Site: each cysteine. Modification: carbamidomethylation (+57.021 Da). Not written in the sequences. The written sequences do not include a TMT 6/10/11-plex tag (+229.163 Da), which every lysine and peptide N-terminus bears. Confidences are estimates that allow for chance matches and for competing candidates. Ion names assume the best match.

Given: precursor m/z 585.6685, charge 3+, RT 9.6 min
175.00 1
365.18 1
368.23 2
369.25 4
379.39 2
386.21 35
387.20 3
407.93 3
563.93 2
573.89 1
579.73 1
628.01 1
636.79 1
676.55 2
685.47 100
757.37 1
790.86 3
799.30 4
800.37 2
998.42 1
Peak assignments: {"y3": 386.21, "b4++": 407.93, "b9++": 685.47, "b11++": 790.86, "y3-NH3": 369.25, "b9-H2O++": 676.55, "y3 M+1": 387.20}
Assignment: KGLGPSQQDPNR
Probability: 0.99
Other candidates: n/a
Chemical formula: C69[13C]8H129N21[15N]2O23
Theoretical neutral mass: 1753.9841 Da
Precursor mass error: -0.2 ppm
Intensity explained: 88%
Cleavages seen: 3 of 11
Protein: Transient receptor potential cation channel subfamily V member 2 (Trpv2, Q9WTR1)
Residues: 58-69
Precursor neutral mass: 1753.984 Da

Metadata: Species in the dataset: Homo sapiens and Mus musculus. Sample conditions: material: sorted blood reticulocytes; method: TMT multiplexed, SPS-MS3 with FAIMS; fraction: BPRP fraction 11. Digest: trypsin. Acquired with CID fragmentation. Fragment m/z values are accurate only to about 0.5.